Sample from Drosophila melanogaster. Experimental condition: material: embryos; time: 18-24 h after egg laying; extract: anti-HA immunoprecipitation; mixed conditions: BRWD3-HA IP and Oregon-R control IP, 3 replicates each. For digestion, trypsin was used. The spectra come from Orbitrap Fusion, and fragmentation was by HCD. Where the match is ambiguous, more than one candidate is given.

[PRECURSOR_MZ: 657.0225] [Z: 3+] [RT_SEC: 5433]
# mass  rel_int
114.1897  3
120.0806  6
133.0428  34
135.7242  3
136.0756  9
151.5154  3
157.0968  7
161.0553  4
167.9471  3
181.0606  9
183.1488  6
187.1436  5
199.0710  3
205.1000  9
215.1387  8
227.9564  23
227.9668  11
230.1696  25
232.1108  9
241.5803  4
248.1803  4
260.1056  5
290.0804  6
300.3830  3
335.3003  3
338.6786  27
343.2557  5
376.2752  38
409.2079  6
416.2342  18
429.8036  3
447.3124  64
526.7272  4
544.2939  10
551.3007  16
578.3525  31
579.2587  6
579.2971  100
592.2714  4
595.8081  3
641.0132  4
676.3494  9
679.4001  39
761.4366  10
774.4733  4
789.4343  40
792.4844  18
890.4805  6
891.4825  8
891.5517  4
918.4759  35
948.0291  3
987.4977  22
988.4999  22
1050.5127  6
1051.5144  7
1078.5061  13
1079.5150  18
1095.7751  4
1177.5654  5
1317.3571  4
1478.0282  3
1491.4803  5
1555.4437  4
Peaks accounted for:
immonium C(cam)	133.0428
immonium Y	136.0756
LT-CO internal	187.1436
LT internal	215.1387
whole tag	230.1696
C[+57.0215]V-CO internal	232.1108
C[+57.0215]V internal	260.1056
EC[+57.0215] internal	290.0804
y1	376.2752
b2	416.2342
y2	447.3124
a3	551.3007
y3	578.3525
b3	579.2971
b4	676.3494
y4	679.4001
a5	761.4366
y5-H2O	774.4733
b5	789.4343
y5	792.4844
a6	890.4805
y6	891.5517
b6	918.4759
a7	1050.5127
a7 isotope	1051.5144
b7	1078.5061
b8	1177.5654
Sequence: [+229.1629]-GEYPLEC[+57.0215]VLTMAK[+229.1629]
Assignment confidence: almost certain
PTMs: a TMT 6/10/11-plex tag on the N-terminus, carbamidomethylation on C7 and a TMT 6/10/11-plex tag on K13
Elemental formula: C82[13C]8H147N17[15N]2O25S2
Precursor error: -0.5 ppm
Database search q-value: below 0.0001
Protein: Pyruvate kinase (Pyk, O62619)
Location: 371-383
Species: Drosophila melanogaster
Precursor neutral mass: 1968.046 Da